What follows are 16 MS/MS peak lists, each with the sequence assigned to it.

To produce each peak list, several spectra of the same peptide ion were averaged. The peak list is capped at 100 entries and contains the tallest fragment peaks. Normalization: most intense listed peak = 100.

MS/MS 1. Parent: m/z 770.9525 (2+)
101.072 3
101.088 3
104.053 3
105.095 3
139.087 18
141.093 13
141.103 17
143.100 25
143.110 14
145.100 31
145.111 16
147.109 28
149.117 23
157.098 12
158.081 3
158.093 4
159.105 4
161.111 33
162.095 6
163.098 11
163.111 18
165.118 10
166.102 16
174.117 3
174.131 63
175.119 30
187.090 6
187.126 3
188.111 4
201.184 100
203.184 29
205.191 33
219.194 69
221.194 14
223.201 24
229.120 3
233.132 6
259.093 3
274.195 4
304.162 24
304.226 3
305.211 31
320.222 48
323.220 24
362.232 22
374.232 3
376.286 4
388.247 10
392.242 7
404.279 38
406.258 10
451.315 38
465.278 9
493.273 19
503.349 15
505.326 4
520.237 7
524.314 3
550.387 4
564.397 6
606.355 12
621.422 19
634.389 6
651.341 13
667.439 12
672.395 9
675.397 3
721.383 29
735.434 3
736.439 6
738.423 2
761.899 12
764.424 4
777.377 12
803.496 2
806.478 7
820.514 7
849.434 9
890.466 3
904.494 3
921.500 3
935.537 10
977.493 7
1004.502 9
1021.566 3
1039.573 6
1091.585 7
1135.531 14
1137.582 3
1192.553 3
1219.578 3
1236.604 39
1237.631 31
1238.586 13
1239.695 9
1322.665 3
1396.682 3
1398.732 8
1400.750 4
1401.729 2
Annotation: imm(Q) 101.07, imm(M) 104.05, tag ion 305.21, b1 362.23, y1 451.32, a2 465.28, b2 493.27, y2 564.40, b3 606.36, b4 721.38, y4-NH3 803.50, y4 820.51, b5 849.43, y5 935.54, b6 977.49
Sequence: (itraq8)-GMLN(deam)QQLK(itraq8)
P(correct): 0.90
Runners-up: none

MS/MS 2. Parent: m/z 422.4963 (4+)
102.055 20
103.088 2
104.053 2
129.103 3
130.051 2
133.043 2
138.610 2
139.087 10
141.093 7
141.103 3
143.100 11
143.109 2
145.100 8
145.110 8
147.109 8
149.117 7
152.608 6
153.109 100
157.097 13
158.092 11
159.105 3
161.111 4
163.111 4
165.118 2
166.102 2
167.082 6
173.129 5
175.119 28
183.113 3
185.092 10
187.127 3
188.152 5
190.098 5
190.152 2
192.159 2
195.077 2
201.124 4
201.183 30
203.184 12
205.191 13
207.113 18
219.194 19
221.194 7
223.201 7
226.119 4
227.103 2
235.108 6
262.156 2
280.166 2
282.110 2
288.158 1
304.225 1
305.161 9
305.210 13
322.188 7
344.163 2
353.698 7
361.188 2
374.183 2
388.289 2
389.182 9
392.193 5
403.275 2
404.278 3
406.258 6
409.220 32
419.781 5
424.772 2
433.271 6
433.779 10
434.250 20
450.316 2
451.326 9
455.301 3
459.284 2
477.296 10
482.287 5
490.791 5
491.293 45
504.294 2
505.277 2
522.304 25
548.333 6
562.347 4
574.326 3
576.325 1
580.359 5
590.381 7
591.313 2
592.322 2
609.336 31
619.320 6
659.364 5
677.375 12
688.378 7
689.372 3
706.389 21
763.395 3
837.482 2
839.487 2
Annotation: imm(E) 102.06, y1-NH3 158.09, y1 175.12, int(SLS) 288.16, tag ion 305.21, y2 322.19, y6++ 353.70, y3-NH3 392.19, a1 406.26, y3 409.22, b2-H2O++ 424.77, b2++ 433.78, b3-H2O++ 482.29, b3++ 491.29, y4-H2O 504.29, y4-NH3 505.28, y4 522.30, b5-H2O++ 574.33, y5 609.34, y6-H2O 688.38, y6-H2O iso1 689.37, y6 706.39
Sequence: (itraq8)-EK(itraq8)DPSLSFR
P(correct): 0.99
Runners-up: none

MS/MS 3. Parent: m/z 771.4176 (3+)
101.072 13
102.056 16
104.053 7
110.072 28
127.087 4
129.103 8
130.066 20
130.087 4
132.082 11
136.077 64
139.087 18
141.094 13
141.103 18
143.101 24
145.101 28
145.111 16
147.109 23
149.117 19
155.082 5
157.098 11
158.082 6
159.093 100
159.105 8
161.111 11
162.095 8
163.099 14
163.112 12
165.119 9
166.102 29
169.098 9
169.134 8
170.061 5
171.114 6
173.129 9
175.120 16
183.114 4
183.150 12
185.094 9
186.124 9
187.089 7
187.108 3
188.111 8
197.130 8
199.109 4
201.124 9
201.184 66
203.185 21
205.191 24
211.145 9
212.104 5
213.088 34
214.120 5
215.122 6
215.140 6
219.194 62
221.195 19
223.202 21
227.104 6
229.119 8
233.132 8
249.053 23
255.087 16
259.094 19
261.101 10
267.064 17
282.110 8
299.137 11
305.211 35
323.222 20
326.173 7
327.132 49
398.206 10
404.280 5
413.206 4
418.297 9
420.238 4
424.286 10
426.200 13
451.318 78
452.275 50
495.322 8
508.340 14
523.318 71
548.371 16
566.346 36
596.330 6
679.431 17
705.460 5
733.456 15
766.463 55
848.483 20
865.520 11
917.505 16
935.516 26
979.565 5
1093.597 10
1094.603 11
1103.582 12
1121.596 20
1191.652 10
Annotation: imm(W) 159.09, tag ion 305.21, int(PLN(deam)) 326.17, int(PDN) 327.13, int(PLN(deam)S) 413.21, a1 424.29, int(PDNV) 426.20, y1 451.32, a2 495.32, b2 523.32, y2 566.35, y8++ 596.33, y3 679.43, a4 705.46, b4 733.46, y4 766.46, b5 848.48, b6-H2O 917.51, b6 935.52, y6 979.57, a7 1093.60, y7 1094.60, b7-H2O 1103.58, b7 1121.60, y8 1191.65
Sequence: (itraq8)-FAPLN(deam)SWPDNVSLDK(itraq8)
P(correct): 0.99
Runners-up: none

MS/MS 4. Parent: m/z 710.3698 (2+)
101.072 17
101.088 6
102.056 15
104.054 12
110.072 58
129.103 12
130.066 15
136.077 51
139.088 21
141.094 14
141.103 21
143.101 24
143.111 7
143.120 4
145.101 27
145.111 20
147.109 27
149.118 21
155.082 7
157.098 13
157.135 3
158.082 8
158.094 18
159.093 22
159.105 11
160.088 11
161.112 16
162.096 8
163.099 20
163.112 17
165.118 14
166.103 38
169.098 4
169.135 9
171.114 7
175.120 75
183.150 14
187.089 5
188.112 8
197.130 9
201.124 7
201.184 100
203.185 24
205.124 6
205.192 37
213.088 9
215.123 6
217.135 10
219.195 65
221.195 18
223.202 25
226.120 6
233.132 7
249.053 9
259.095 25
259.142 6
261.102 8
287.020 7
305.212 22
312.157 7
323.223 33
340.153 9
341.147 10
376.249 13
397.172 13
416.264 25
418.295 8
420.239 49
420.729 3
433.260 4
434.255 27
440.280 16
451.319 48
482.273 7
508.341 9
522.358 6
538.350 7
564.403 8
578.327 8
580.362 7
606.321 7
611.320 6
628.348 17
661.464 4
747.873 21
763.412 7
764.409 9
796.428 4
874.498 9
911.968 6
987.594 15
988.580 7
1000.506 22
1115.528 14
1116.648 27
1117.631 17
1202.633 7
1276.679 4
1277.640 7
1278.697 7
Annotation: imm(Q) 101.07, y1-NH3 158.09, imm(W) 159.09, y1 175.12, tag ion 305.21, y3 416.26, b1 420.24, a2 578.33, b2 606.32, y5-NH3 611.32, y5 628.35, a3 764.41, y7 1000.51, b6-NH3 1115.53
Sequence: (itraq8)-DWWPN(deam)QLR
P(correct): 0.99
Runners-up: none

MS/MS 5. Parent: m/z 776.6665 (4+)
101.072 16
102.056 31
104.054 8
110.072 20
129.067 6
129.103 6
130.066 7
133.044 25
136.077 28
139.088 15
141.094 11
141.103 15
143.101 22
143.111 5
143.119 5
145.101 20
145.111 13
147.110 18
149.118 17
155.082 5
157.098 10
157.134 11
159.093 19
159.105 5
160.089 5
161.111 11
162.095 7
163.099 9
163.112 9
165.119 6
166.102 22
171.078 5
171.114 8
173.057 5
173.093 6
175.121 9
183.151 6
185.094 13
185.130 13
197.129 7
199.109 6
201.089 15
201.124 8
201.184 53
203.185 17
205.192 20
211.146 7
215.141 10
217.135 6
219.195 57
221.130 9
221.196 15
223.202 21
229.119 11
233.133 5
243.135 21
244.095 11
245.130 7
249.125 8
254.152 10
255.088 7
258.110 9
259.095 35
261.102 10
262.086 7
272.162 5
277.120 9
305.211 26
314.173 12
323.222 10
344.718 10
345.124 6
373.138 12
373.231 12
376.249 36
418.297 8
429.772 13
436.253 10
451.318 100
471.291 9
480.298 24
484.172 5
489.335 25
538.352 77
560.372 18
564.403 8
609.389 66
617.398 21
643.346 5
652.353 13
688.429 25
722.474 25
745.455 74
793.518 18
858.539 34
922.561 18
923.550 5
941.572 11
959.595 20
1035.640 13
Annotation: imm(E) 102.06, imm(C(cam)) 133.04, int(N(deam)GA) 244.10, int(GLT-H2O) 254.15, int(GAE) 258.11, int(GLT) 272.16, tag ion 305.21, int(LEA) 314.17, int(EN(deam)GA) 373.14, b1 376.25, y1 451.32, b2 489.34, y2 538.35, b3 560.37, y3 609.39, b4 617.40, b5 688.43, y4 722.47, b6 745.46, y5 793.52, b7 858.54, y6 922.56, y6 iso1 923.55, b8-H2O 941.57, b8 959.60, y7 1035.64
Sequence: (itraq8)-ALAGAGLTC(cam)TTFEN(deam)GAEVLEALASK(itraq8)
P(correct): 0.99
Runners-up: none

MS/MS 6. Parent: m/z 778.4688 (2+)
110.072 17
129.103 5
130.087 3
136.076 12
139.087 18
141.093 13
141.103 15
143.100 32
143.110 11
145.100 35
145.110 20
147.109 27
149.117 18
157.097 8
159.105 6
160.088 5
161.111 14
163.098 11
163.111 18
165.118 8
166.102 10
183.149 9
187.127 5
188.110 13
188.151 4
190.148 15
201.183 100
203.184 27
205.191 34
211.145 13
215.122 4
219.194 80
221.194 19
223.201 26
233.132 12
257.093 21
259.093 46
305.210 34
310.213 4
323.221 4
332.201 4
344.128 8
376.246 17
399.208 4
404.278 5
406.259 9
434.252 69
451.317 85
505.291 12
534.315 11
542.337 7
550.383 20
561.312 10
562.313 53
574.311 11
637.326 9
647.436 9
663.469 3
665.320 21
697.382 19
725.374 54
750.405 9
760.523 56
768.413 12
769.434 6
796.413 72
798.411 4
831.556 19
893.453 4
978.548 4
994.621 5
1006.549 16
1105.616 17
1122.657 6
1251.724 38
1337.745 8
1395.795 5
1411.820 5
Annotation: imm(Y) 136.08, tag ion 305.21, int(PLV) 310.21, a1 406.26, b1 434.25, y1 451.32, a2 534.32, y2 550.38, b2 562.31, y3 663.47, a3 697.38, b3 725.37, y4 760.52, a4 768.41, b4 796.41, y5 831.56, a6 978.55, y6 994.62, b6 1006.55, b7 1105.62
Sequence: (itraq8)-EQYAPLVK(itraq8)
P(correct): 0.99
Runners-up: none

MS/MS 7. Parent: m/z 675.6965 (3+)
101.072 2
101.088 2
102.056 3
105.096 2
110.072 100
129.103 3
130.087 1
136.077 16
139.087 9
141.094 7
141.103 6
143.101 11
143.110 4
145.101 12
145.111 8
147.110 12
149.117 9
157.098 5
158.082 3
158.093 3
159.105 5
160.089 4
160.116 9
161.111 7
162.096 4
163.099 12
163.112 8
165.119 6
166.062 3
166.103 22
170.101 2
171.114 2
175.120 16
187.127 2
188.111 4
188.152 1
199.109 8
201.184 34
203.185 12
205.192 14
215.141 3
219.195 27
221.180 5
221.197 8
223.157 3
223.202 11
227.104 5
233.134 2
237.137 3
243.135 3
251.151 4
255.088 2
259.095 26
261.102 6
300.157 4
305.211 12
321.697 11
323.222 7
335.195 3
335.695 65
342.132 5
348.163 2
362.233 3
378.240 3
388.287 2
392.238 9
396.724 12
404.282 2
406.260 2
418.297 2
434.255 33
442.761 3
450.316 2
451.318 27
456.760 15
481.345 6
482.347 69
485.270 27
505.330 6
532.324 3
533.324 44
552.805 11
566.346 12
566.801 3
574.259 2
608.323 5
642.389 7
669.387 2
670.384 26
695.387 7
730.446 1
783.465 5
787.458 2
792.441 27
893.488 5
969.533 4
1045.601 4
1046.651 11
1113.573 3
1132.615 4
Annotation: imm(E) 102.06, imm(H) 110.07, imm(Y) 136.08, int(TP-CO) 171.11, int(TP) 199.11, int(IE-CO) 215.14, int(HI-CO) 223.16, int(PE) 227.10, int(VH) 237.14, int(IE) 243.14, int(HI) 251.15, int(IEG) 300.16, tag ion 305.21, b3++ 335.70, int(PED) 342.13, b4++ 392.24, y4++ 396.72, a1 406.26, b1 434.26, y1 451.32, b5++ 456.76, b6++ 485.27, a2 505.33, b2 533.32, y2 566.35, b7++ 566.80, b8-H2O++ 608.32, a3 642.39, b3 670.38, y3 695.39, b4 783.47, y4 792.44, y5 893.49, b6 969.53, y7 1113.57
Sequence: (itraq8)-EVHIEGYTPEDK(itraq8)
P(correct): 0.99
Runners-up: none

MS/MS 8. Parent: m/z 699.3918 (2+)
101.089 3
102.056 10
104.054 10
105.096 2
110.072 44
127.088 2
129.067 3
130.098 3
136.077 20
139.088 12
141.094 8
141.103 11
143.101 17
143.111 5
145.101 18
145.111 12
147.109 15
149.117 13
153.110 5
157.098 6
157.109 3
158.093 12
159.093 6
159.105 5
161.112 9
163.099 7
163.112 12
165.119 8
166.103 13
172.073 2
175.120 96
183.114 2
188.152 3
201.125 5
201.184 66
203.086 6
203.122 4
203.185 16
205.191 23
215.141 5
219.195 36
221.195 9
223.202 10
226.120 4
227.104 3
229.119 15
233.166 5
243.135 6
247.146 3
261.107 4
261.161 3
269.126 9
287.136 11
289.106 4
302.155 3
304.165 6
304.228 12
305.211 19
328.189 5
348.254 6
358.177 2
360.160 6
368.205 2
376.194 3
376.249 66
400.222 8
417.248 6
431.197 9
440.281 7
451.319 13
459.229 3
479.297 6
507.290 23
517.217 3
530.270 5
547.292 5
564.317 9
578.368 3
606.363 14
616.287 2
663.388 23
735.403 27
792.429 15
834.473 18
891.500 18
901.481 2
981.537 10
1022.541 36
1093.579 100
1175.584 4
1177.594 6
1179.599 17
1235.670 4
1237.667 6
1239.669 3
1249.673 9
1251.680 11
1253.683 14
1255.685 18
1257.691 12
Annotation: imm(E) 102.06, imm(M) 104.05, y1-H2O 157.11, y1-NH3 158.09, y1 175.12, y2-NH3 287.14, y2 304.17, tag ion 305.21, int(VEV) 328.19, a1 348.25, int(EVF-H2O) 358.18, int(MVE) 360.16, int(EVF) 376.19, b1 376.25, y3-NH3 400.22, y3 417.25, int(MVEV) 459.23, a2 479.30, b2 507.29, y4-NH3 547.29, y4 564.32, a3 578.37, b3 606.36, y5 663.39, b4 735.40, y6 792.43, b5 834.47, y7 891.50, b6 981.54, y8 1022.54
Sequence: (itraq8)-AMVEVFLER
P(correct): 0.99
Runners-up: none

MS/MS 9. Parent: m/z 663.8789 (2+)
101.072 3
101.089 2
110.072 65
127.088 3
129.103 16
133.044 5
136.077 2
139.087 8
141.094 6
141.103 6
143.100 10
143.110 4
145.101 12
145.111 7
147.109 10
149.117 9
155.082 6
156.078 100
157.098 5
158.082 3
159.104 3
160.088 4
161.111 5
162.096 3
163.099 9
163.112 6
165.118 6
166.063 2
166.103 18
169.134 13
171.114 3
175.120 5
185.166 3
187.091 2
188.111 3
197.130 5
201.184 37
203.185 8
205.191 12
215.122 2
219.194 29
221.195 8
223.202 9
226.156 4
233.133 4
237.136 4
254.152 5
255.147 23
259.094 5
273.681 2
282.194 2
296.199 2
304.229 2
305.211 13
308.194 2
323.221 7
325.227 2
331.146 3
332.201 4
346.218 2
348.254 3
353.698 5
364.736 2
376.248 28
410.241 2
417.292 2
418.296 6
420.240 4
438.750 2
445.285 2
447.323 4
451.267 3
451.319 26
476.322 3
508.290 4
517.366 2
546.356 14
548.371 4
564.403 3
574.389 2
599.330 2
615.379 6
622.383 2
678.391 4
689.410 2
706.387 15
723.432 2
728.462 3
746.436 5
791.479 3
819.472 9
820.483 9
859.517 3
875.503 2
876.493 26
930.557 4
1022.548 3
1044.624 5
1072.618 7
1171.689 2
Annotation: imm(H) 110.07, imm(C(cam)) 133.04, y1 156.08, y2-H2O 237.14, int(GPV) 254.15, y2 255.15, int(PVV) 296.20, tag ion 305.21, int(VAC(cam)) 331.15, a1 348.25, b1 376.25, a2 447.32, y4 451.27, y5 508.29, b3 546.36, a4 678.39, b4 706.39, a5 791.48, b5 819.47, b6 876.49, a8 1044.62, b8 1072.62, b9 1171.69
Sequence: (itraq8)-AVAC(cam)LGPVVH
P(correct): 0.99
Runners-up: none

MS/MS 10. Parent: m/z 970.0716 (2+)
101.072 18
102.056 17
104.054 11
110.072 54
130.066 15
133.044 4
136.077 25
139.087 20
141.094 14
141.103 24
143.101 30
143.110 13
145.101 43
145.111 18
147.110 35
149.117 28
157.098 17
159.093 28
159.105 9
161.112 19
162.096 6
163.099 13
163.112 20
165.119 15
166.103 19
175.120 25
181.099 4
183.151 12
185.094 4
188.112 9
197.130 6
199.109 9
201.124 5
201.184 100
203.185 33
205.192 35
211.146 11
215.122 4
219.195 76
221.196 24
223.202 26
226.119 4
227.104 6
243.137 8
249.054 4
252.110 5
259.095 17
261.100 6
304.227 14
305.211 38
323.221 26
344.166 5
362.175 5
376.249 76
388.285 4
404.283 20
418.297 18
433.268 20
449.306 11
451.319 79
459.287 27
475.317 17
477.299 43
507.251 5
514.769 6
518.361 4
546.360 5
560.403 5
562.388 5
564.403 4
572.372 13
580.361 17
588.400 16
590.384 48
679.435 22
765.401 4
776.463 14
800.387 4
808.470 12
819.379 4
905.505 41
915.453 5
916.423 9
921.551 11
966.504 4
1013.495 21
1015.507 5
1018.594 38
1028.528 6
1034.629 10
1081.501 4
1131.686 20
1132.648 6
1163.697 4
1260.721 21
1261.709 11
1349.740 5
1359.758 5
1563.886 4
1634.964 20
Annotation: imm(E) 102.06, imm(W) 159.09, tag ion 305.21, b1 376.25, a2 449.31, y1 451.32, b2-H2O 459.29, b2 477.30, a3 562.39, b3-H2O 572.37, y2 580.36, b3 590.38, y3 679.44, b4 776.46, y4 808.47, b5 905.51, y5 921.55, b6 1018.59, y6 1034.63, b7 1131.69, y7 1163.70, b8 1260.72, b8 iso1 1261.71, y8 1349.74, b9 1359.76, y10 1563.89
Sequence: (itraq8)-ATIWELLEVEK(itraq8)
P(correct): 0.99
Runners-up: none

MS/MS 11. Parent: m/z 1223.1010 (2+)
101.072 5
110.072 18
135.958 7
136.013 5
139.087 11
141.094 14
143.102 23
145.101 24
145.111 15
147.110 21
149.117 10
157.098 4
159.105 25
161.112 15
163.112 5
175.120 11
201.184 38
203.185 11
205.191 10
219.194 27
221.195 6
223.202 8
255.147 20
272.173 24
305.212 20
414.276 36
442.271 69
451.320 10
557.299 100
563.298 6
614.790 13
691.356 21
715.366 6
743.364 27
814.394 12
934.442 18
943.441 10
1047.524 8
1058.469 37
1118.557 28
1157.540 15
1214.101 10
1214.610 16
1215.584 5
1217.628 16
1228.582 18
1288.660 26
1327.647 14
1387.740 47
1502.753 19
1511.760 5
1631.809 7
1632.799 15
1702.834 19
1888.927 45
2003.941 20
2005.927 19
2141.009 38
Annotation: imm(Q) 101.07, imm(H) 110.07, y1 175.12, y2-NH3 255.15, y2 272.17, tag ion 305.21, a1 414.28, b1 442.27, b2 557.30, y4 563.30, b9++ 614.79, y5 691.36, a4 715.37, b4 743.36, b5 814.39, y7 934.44, b6 943.44, y8 1047.52, b7 1058.47, y9 1118.56, b8 1157.54, p-H2O++ 1214.10, p-NH3++ 1214.61, y10 1217.63, b9 1228.58, y11 1288.66, b10 1327.65, y12 1387.74, y13 1502.75, b12 1511.76, y14 1631.81, y15 1702.83, y17 1888.93, y18 2003.94
Sequence: (itraq8)-HDGEAEDVAVALNEQYQPR
P(correct): 0.99
Runners-up: none

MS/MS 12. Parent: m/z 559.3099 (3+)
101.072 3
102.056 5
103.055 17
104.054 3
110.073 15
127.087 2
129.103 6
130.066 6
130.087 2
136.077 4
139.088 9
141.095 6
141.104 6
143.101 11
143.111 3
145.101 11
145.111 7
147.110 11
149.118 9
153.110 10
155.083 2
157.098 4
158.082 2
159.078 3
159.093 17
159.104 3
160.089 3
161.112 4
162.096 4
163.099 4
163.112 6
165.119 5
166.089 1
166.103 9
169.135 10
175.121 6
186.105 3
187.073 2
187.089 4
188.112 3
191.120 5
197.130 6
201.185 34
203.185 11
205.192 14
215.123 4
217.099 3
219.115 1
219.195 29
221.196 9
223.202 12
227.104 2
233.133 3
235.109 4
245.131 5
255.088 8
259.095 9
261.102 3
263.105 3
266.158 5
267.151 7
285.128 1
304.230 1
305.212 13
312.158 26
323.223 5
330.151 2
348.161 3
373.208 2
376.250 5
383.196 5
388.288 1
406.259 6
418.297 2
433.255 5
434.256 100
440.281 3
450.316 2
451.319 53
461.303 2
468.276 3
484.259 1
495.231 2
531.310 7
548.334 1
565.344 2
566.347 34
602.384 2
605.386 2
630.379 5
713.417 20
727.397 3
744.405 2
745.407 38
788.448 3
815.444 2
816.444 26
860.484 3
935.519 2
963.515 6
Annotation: imm(E) 102.06, tag ion 305.21, int(PVD) 312.16, int(PVDA) 383.20, a1 406.26, b1 434.26, y1 451.32, b2 531.31, y2-H2O 548.33, y2 566.35, a3 602.38, b3 630.38, y3 713.42, b4-H2O 727.40, b4 745.41, a5 788.45, b5 816.44, y4 860.48, a6 935.52, b6 963.52
Sequence: (itraq8)-EPVDAFFDK(itraq8)
P(correct): 0.99
Runners-up: none

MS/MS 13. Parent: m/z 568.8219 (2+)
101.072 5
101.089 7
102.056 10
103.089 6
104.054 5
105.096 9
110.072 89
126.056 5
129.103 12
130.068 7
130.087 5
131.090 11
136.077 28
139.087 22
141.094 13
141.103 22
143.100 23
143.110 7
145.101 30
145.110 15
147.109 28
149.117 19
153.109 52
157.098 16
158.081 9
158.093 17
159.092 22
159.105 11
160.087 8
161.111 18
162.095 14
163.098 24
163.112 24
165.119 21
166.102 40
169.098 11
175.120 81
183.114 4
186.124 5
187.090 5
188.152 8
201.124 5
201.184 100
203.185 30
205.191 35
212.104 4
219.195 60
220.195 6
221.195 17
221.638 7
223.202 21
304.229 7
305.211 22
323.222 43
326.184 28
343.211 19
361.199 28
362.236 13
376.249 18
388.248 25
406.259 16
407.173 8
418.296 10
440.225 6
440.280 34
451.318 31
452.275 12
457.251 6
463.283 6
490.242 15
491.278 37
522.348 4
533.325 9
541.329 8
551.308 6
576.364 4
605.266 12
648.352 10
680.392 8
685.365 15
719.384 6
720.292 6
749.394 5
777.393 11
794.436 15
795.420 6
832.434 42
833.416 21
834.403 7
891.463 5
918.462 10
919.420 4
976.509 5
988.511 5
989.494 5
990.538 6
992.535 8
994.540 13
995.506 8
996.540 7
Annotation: y1-NH3 158.09, y1 175.12, tag ion 305.21, y3-NH3 326.18, y3 343.21, y4-NH3 440.23, b1 452.28, y4 457.25, b3 680.39, y6 685.37, b4-NH3 777.39, b4 794.44
Sequence: (itraq8)-FDLNPAR
P(correct): 0.90
Runners-up: none

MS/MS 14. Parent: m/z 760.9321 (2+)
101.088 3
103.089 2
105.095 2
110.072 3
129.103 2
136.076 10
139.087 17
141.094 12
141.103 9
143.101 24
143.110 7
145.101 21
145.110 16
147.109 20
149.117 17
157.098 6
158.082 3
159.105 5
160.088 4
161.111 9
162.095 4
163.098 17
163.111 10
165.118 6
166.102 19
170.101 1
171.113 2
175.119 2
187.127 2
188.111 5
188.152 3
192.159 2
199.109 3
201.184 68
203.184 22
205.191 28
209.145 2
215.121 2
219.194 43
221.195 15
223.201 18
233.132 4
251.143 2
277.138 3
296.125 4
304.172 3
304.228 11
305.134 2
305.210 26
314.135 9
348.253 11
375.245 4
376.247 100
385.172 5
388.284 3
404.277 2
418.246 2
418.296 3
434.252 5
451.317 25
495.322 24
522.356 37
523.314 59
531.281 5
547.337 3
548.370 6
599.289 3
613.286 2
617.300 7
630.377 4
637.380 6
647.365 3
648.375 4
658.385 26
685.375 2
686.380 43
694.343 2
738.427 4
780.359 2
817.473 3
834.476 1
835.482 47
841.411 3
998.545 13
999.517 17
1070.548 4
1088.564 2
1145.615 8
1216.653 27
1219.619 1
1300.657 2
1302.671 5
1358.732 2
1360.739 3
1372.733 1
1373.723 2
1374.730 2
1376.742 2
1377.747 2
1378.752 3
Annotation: imm(Y) 136.08, int(PT-CO) 171.11, int(PT) 199.11, int(PTD-H2O) 296.13, tag ion 305.21, int(PTD) 314.14, a1 348.25, b1 376.25, int(PTDA) 385.17, y5++ 418.25, y1 451.32, a2 495.32, y2 522.36, b2 523.31, y3 637.38, a3 658.39, b3 686.38, y4 738.43, y5-H2O 817.47, y5 835.48, y6 998.55, b6 999.52, b7 1070.55, y7 1145.62
Sequence: (itraq8)-AFYPTDAK(itraq8)
P(correct): 0.99
Runners-up: none

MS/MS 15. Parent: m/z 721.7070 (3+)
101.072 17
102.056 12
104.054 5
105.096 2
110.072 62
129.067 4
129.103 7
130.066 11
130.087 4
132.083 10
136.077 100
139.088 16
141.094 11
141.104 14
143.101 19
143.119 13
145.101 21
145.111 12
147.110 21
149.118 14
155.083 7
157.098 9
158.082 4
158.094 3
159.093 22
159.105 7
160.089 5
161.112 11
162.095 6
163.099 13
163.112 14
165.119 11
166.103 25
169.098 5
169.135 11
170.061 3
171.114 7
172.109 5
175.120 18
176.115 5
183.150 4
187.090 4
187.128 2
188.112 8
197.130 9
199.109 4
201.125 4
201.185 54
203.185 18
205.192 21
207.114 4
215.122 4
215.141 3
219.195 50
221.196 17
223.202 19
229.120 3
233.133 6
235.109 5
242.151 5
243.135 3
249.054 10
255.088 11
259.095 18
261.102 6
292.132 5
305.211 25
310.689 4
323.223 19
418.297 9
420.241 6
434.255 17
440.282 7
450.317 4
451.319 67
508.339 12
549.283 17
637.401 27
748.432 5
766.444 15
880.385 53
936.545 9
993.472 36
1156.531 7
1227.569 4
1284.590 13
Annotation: imm(E) 102.06, imm(Y) 136.08, imm(W) 159.09, int(AGI) 242.15, int(YAG) 292.13, tag ion 305.21, y2-NH3++ 310.69, b1 434.26, y1 451.32, b2 549.28, y2 637.40, y3-H2O 748.43, y3 766.44, b5 880.39, y5 936.55, b6 993.47, b7 1156.53, b8 1227.57, b9 1284.59
Sequence: (itraq8)-EN(deam)SEDIYAGIEWK(itraq8)
P(correct): 0.99
Runners-up: none

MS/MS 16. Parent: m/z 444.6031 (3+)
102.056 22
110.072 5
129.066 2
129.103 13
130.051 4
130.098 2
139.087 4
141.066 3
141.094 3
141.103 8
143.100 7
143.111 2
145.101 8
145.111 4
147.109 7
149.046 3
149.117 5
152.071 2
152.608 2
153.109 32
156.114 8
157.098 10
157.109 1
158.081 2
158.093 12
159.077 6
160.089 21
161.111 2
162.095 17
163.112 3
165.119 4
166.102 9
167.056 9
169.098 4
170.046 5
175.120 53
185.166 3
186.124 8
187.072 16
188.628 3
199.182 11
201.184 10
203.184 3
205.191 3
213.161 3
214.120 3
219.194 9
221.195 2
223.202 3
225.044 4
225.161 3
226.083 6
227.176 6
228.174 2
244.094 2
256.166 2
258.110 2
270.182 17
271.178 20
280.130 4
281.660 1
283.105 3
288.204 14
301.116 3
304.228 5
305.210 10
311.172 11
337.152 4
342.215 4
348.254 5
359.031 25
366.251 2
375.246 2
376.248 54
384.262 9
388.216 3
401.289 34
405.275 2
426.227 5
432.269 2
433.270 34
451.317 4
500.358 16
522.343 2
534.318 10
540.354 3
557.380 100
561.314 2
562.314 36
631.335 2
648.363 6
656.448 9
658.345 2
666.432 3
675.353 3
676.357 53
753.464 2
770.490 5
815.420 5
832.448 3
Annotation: imm(E) 102.06, int(VG-CO) 129.10, int(VG) 157.10, y1-H2O 157.11, y1-NH3 158.09, int(GE-CO) 159.08, y1 175.12, int(VL-CO) 185.17, int(NV-CO) 186.12, int(GE) 187.07, int(LL-CO) 199.18, int(VL) 213.16, int(NV) 214.12, int(EN-H2O) 226.08, int(LL) 227.18, int(EN) 244.09, int(VGV) 256.17, int(GVL) 270.18, y2-NH3 271.18, int(GEN-H2O) 283.11, y2 288.20, int(GEN) 301.12, tag ion 305.21, a1 348.25, b1 376.25, y3-NH3 384.26, y3 401.29, a2 405.28, b2 433.27, y4 500.36, a3 534.32, y5-NH3 540.35, y5 557.38, b3 562.31, a4 648.36, y6 656.45, b4-H2O 658.35, b4 676.36, y7-NH3 753.46, y7 770.49, b6-NH3 815.42, b6 832.45
Sequence: (itraq8)-AGENVGVLLR
P(correct): 0.99
Runners-up: none

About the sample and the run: The sample was obtained from Escherichia coli. MS2 fragmentation method: HCD.